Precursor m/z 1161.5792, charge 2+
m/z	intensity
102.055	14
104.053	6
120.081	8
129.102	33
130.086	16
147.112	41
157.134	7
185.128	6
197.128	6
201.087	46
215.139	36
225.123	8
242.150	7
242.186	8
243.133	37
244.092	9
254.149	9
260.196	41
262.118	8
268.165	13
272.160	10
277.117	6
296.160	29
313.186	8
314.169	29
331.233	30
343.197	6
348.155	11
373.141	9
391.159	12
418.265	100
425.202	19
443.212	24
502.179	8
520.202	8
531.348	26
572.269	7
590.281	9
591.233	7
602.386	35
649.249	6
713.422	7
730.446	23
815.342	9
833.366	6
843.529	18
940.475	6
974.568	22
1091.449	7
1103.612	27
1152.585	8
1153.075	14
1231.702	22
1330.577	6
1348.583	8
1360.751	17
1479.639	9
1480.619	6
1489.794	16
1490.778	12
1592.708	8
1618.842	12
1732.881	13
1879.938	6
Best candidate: ELAEFNEEEKEMLQALSALK [firm]
Modified residues: none; Formula: C101H164N24O36S; Monoisotopic mass: 2321.1461 Da; Intensity explained: 93%; Precursor neutral mass: 2321.144 Da; Stretches of unproven order: E1-L2
Matched peaks:
418.265: y4
201.087: internal AE
260.196: y2
147.112: y1
243.133: b2
215.139: a2
602.386: y6
129.102: y1-H2O
331.233: y3
296.160: b3-H2O
314.169: b3
1103.612: y10
531.348: y5
443.212: b4
730.446: y7
974.568: y9
1231.702: y11
425.202: b4-H2O
843.529: y8
1360.751: y12
130.086: y1-NH3
1489.794: y13
102.055: a1
1153.075: parent-NH3++
1732.881: y15
391.159: internal EFN
1618.842: y14
348.155: internal AEF
272.160: internal ALS
1479.639: b12
244.092: internal NE
254.149: internal ALS-H2O
590.281: b5
262.118: internal FN
313.186: internal LQA
120.081: imm(F)
520.202: internal EFNE
225.123: b2-H2O
1592.708: b13
1348.583: b11
502.179: internal NEEE
242.186: y2-H2O
1091.449: b9
242.150: internal LQ
713.422: y7-NH3
572.269: b5-H2O
157.134: internal LA-CO
1879.938: y16
833.366: b7
185.128: internal LA
1330.577: b11-H2O
940.475: y16++
277.117: internal EF
343.197: internal ALSA
104.053: imm(M)

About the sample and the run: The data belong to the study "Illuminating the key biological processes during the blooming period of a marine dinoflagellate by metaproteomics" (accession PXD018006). Taxon: Prorocentrum donghaiense. Protein digestion was performed with trypsin. Run on Q Exactive HF, fragmented with HCD.